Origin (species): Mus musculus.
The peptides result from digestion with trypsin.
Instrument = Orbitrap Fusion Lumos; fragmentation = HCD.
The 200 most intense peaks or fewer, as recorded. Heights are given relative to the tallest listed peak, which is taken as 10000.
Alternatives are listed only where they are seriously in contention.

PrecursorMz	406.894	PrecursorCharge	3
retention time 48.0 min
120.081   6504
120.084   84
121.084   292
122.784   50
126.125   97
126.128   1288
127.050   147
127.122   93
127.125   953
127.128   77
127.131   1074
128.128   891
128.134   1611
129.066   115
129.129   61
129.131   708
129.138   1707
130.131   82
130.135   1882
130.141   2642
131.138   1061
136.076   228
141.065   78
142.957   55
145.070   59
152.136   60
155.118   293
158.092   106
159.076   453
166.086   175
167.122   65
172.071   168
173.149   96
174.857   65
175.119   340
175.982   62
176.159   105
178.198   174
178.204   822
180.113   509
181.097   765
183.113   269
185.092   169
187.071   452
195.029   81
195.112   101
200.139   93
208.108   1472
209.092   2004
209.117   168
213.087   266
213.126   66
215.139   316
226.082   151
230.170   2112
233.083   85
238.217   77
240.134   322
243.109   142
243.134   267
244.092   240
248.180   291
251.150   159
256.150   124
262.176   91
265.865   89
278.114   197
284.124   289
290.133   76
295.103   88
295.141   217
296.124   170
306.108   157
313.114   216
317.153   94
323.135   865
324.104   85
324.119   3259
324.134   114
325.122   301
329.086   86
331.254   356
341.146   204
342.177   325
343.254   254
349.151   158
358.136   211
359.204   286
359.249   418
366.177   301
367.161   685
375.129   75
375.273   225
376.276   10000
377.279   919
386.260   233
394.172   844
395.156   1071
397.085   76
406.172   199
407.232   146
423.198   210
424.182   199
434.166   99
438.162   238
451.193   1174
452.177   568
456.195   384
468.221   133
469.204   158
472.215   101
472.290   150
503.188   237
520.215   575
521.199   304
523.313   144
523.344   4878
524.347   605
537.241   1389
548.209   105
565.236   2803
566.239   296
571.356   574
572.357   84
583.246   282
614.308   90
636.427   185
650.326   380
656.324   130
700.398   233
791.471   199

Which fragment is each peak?
y1 376.276, immonium F 120.081, y2 523.344, b3-NH3 324.119, b6-H2O 565.236, tag reporter 130.141, whole tag 230.170, b2-NH3 209.092, tag reporter 130.135, tag reporter 129.138, tag reporter 128.134, b2-H2O 208.108, tag reporter 126.128, b5-H2O 451.193, tag reporter 127.131, b4-NH3 395.156, tag reporter 131.138, tag reporter 127.125, y1 isotope 377.279, tag reporter 128.128, b3-H2O 323.135, b4-H2O 394.172, tag reporter 129.131, y2 isotope 524.347, b5-NH3 452.177, internal-DA-CO 159.076, internal-DA 187.071, y1-NH3 359.249, b3-NH3 isotope 325.122, b6-H2O isotope 566.239, immonium F isotope 121.084, internal-PDA 284.124, b6 583.246, internal-PD 213.087, internal-DAG 244.092, internal-DAGN 358.136, b3 341.146, y3 636.427, internal-PD-CO 185.092, internal-GN 172.071, b5 469.204, internal-AGN 243.109, internal-AG 129.066, tag reporter 126.125, tag reporter 127.122, y2 2+ 262.176, tag reporter 130.131, tag reporter 127.128, tag reporter 129.129

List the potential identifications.
QPDAGNIFK(tmt)
ID confidence: 99%

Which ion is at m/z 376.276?
The peak at m/z 376.276 belongs to y1, i.e. the last residue (K), charge 1+.

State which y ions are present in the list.
y1, y2 and y3.